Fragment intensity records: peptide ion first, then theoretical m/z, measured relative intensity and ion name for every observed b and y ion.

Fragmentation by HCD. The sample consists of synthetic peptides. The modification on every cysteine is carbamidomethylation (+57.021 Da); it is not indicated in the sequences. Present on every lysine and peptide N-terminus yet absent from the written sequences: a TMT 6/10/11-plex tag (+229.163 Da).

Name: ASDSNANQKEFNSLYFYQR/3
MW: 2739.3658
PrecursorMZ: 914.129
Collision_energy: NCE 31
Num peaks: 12
175.119 33 y1
503.266 100 b3
687.872 33 b9²⁺
752.394 67 b10²⁺
926.466 33 b13²⁺
983.008 33 b14²⁺
983.505 67 y13²⁺
1064.539 67 b15²⁺
1119.561 100 y16²⁺
1138.073 33 b16²⁺
1220.590 33 y18²⁺
1283.634 67 b18²⁺

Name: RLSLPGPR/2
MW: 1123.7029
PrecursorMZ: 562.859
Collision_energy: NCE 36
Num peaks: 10
175.119 100 y1
272.172 17 y2
329.193 8 y3
350.239 12 b4²⁺
386.271 43 b1
398.766 24 b5²⁺
426.246 52 y4
427.276 26 b6²⁺
499.355 5 b2
539.330 20 y5

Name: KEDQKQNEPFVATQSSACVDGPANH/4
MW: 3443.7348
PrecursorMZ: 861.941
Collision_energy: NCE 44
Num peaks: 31
156.077 64 y1
270.120 34 y2
294.218 4 b1²⁺
358.739 9 b2²⁺
416.252 51 b3²⁺
438.210 24 y4
480.282 5 b4²⁺
482.296 13 b6³⁺
495.231 56 y5
520.310 43 b7³⁺
563.324 100 b8³⁺
587.428 15 b1
595.675 100 b9³⁺
610.258 19 y6
644.698 56 b10³⁺
658.911 12 b5²⁺
677.721 13 b11³⁺
701.400 20 b12³⁺
709.326 9 y7
716.471 7 b2
722.940 22 b6²⁺
779.961 39 b7²⁺
831.498 49 b3
844.483 60 b8²⁺
869.357 5 y8
893.009 25 b9²⁺
959.556 7 b4
966.543 33 b10²⁺
1016.078 20 b11²⁺
1051.596 5 b12²⁺
1114.458 5 y11

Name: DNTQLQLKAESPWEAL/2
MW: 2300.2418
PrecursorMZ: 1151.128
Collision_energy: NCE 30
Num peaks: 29
132.102 1 y1
332.182 1 y3
345.197 20 b1
459.240 9 b2
518.261 1 y4
560.288 8 b3
615.314 21 y5
688.346 16 b4
700.419 33 b8²⁺
702.346 8 y6
735.938 22 b9²⁺
800.459 63 b10²⁺
801.430 18 b5
843.975 72 b11²⁺
892.501 8 b12²⁺
929.489 18 b6
985.541 35 b13²⁺
1042.573 14 b7
1050.062 100 b14²⁺
1085.581 69 b15²⁺
1259.683 12 y9
1372.767 7 y10
1399.831 7 b8
1470.868 4 b9
1500.826 4 y11
1599.911 8 b10
1613.910 4 y12
1686.943 8 b11
1741.969 1 y13